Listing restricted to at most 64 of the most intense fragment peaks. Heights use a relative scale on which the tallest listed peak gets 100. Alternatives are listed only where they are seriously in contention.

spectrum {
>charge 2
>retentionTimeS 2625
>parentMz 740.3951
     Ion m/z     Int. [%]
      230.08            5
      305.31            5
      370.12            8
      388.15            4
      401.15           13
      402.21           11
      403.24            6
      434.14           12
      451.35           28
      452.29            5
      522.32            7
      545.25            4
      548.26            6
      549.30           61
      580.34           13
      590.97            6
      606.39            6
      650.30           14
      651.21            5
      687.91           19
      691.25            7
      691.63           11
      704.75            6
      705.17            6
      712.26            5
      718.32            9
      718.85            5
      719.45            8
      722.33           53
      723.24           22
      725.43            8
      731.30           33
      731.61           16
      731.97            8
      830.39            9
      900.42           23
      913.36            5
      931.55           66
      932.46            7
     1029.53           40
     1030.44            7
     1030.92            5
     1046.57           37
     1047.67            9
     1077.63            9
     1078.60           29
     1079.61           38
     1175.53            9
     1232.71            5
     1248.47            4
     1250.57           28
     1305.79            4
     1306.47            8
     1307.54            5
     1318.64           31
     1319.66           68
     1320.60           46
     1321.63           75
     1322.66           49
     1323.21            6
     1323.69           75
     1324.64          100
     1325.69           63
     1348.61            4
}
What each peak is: y1+ +K(tmtpro) at 451.35 | y2+ +E at 580.34 | y4+ +SY at 830.39 | y5+ +T at 931.55 | y6+ +D at 1046.57 | b1+ +(tmtpro)-E at 434.14 | b2+ +D at 549.30 | b3+ +T at 650.30 | b5+ +SY at 900.42 | b6+ +E at 1029.53 | y3-H2O+ at 725.43 | parent-H2O++ at 731.30 | y1+ isotope at 452.29 | b3+ isotope at 651.21 | y5+ isotope at 932.46 | b6+ isotope at 1030.44 | y6+ isotope at 1047.67
Sequences that fit: {"(tmtpro)-EDTSYEK(tmtpro)": "high"}
PTMs: a TMTpro tag on the N-terminus and a TMTpro tag on K7
Calculated monoisotopic mass: 1478.7750 Da
Error: +0.4 ppm
Intensity explained: 29%
Cleavages seen: 5 of 6
From protein: acetyl-CoA C-acyltransferase (KY5_7306, A0A291QLH1)
Location: 224-230
Organism: Streptomyces formicae
Observed mass: 1478.776 Da

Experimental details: Organism of origin: Streptomyces formicae. Experimental condition: material: whole-cell biomass; medium: SFM agar; time: 5 days growth. Protease for the digest: trypsin. Recorded with CID fragmentation (instrument: Orbitrap Eclipse). MS2 resolution: low (0.5 m/z tolerance).